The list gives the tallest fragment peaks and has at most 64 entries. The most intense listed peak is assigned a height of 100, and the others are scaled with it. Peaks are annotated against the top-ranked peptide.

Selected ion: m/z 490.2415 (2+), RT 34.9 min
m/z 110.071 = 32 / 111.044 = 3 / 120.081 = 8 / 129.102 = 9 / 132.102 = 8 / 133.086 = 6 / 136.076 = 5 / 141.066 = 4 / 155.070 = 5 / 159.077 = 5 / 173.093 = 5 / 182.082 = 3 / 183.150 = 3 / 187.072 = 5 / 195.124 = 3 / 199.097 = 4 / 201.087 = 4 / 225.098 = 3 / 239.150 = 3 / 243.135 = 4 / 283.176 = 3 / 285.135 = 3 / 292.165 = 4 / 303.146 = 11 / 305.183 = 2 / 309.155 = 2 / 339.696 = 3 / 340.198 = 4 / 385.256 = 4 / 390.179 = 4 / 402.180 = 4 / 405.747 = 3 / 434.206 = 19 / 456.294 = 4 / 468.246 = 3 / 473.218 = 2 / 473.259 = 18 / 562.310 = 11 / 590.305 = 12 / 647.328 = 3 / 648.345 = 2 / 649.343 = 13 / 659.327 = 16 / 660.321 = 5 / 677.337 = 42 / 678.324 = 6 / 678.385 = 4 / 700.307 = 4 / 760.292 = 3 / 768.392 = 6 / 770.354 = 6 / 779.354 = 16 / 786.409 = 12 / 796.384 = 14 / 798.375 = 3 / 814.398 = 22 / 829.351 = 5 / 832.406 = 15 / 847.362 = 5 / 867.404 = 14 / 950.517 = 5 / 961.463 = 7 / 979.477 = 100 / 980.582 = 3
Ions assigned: {"303.146": "y(2) +HF", "390.179": "y(3) +S", "660.321": "y(6) +GNV", "590.305": "b(5)", "677.337": "b(6) +S", "814.398": "b(7) +H", "285.135": "y(2)-H2O", "659.327": "b(6)-H2O", "796.384": "b(7)-H2O", "562.310": "a(5)", "649.343": "a(6)", "979.477": "precursor", "434.206": "int. YGNV", "110.071": "immonium H", "120.081": "immonium F", "136.076": "immonium Y"}
Peptide matches: {"RYGNVSHF": 0.90}
Molecular formula: C44H62N14O12
Matched intensity: 56%
Organism: Homo sapiens
Measured neutral mass: 978.468 Da
Order not fixed by the main ion series: R1-Y2, G3-V5

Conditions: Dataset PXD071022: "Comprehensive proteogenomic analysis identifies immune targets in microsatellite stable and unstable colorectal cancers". The sample was sourced from Homo sapiens. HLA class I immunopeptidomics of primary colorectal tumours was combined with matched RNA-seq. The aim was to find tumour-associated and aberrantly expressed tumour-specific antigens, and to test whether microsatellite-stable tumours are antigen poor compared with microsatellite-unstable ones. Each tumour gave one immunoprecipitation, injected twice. Sample details: material: primary tumor tissue (large intestine); clinical group: colorectal adenocarcinoma; extract: HLA class I peptides (W6/32 immunoprecipitation). The workflow contained no protease digestion step. Data acquired on Orbitrap Ascend.